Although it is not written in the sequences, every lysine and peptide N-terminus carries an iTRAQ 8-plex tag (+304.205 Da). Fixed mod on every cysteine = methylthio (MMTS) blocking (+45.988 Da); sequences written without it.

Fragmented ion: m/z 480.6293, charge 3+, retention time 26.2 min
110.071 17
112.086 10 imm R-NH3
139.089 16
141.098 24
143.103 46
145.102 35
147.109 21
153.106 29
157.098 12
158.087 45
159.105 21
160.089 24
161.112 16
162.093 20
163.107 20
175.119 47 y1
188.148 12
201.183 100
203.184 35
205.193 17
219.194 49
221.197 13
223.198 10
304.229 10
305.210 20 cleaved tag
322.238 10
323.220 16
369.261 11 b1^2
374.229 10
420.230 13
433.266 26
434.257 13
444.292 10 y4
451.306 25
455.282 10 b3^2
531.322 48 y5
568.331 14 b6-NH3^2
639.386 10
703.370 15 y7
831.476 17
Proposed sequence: KGDSVGLR (99%)
Modified residues: only the fixed ones
Formula: C48[13C]14H110N18[15N]2O18
Calculated monoisotopic mass: 1438.8717 Da
Mass error: -3.9 ppm
Matched intensity: 20%
Bonds covered: 4 of 7
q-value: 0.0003
Order not fixed by the main ion series: G2-D3, V5-L7

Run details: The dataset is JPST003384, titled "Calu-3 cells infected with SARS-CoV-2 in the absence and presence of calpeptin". organism=Homo sapiens. Experimental condition: strain: Calu-3; material: cells. Protein digestion was performed with trypsin. These spectra were measured on TripleTOF 5600.